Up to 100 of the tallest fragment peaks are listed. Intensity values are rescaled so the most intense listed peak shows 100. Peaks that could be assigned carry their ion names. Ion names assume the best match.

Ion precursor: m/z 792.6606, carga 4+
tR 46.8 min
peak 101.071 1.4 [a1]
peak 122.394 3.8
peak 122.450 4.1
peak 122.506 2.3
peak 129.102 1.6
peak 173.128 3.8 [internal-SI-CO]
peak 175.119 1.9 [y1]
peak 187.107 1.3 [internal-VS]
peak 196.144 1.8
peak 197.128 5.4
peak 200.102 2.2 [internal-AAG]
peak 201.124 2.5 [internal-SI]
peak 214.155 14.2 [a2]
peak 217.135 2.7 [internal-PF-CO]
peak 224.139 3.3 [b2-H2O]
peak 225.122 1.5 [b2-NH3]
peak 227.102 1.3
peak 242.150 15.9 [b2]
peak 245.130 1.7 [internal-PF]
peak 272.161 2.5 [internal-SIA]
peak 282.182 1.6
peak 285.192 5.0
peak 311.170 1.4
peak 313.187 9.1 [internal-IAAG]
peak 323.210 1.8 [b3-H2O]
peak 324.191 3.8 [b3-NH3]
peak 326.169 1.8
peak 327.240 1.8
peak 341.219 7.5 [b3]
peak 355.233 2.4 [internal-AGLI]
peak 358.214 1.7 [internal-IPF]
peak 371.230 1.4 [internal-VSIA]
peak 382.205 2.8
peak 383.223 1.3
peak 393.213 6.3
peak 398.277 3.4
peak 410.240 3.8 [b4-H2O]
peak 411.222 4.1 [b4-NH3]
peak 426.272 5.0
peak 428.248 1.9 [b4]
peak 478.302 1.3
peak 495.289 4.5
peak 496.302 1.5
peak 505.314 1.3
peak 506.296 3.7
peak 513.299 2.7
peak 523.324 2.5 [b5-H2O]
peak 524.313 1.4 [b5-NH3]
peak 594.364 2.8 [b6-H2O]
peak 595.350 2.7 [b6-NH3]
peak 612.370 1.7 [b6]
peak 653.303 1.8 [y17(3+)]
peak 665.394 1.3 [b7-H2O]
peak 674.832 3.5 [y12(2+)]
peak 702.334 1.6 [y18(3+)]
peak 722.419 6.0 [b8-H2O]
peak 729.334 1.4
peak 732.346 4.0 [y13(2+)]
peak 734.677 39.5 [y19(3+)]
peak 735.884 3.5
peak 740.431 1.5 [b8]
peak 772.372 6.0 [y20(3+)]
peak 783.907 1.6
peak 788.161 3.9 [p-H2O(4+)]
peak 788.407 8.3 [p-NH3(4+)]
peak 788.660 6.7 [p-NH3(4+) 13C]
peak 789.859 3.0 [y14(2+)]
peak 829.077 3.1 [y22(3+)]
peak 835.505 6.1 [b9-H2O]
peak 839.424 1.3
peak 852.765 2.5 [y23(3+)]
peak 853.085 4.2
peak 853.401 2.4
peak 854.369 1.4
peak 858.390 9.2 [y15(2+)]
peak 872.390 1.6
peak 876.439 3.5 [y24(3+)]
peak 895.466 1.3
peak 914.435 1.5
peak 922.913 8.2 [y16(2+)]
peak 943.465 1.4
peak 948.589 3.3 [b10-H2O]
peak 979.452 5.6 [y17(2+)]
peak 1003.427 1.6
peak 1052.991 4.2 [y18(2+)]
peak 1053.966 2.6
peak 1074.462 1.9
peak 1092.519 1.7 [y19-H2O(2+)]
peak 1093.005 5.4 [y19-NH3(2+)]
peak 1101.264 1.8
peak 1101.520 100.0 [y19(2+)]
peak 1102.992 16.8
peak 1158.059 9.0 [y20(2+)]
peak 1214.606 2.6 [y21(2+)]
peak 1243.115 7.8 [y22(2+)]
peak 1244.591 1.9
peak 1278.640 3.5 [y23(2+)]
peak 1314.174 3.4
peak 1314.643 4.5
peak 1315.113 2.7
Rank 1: QLVSIAAGLIPFLEHDDANRALMGSNMQR
Posterior probability: 99%
Molecular formula: C136H223N41O42S2
Error: +3.7 ppm
Matched intensity: 75%
Bonds covered: 17 of 28
Residues the ladder does not order: Q1-L2, A18-Q28

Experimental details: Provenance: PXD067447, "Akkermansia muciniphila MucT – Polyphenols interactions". The sample comes from Akkermansia muciniphila ATCC BAA-835. Sample details: strain: MucT (ATCC BAA-835); material: cells; medium: basal medium; treatment: vehicle control; time: 12 h. Cleaved with trypsin. MS instrument: Orbitrap Exploris 480 | fragmentation: HCD.